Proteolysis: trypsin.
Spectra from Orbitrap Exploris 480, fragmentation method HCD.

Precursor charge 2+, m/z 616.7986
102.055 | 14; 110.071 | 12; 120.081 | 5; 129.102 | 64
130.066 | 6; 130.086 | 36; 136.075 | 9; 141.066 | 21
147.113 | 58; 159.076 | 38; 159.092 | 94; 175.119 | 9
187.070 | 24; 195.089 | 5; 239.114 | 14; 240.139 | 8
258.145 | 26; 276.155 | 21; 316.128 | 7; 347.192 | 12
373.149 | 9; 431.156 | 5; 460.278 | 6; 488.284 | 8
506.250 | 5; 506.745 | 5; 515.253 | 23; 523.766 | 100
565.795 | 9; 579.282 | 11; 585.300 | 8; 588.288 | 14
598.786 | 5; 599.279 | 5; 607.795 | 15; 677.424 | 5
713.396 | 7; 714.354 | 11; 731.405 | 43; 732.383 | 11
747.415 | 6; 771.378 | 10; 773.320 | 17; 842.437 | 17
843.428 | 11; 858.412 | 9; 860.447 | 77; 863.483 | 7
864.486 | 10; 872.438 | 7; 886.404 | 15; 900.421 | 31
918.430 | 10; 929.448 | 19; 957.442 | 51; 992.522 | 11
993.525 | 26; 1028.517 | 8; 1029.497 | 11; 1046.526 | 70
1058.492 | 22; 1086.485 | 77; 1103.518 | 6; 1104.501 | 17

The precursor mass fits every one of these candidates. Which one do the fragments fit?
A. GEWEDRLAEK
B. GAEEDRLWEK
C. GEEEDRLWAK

GEWEDRLAEK, labeled A. Series b and y, matched ions: 15 for A, 6 for B and 6 for C.

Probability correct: 0.99
Ions assigned: 147.11 = y1 | 276.16 = y2 | 347.19 = y3 | 460.28 = y4 | 731.41 = y6 | 860.45 = y7 | 1046.53 = y8 | 523.77 = y8^2+ | 588.29 = y9^2+ | 187.07 = b2 | 373.15 = b3 | 773.32 = b6 | 886.40 = b7 | 957.44 = b8 | 1086.49 = b9 | 129.10 = y1-H2O | 130.09 = y1-NH3 | 258.15 = y2-H2O | 713.40 = y6-H2O | 842.44 = y7-H2O | 843.43 = y7-NH3 | 1028.52 = y8-H2O | 1029.50 = y8-NH3 | 515.25 = y8-NH3^2+ | 579.28 = y9-H2O^2+ | 159.08 = a2 | 858.41 = a7 | 929.45 = a8 | 1058.49 = a9 | 607.80 = precursor-H2O^2+ | 316.13 = internal EW | 431.16 = internal WED | 102.06 = imm. E | 159.09 = imm. W